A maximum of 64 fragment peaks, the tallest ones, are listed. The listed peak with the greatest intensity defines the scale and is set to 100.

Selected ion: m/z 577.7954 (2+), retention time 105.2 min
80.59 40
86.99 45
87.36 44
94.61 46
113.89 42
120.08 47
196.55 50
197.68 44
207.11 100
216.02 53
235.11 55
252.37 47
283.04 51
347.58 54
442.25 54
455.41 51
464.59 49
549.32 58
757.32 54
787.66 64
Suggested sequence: SFEEIAGVFR [0.60]
Observed mass: 1153.576 Da
Peak annotations: 549.32: y5, 235.11: b2, 207.11: a2, 120.08: F immonium

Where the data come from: The sample originates from Sparus aurata. Sample details: material: liver; trial: hypoxia; time: 48 h. Proteolytic enzyme: trypsin. MS/MS acquired on Q Exactive.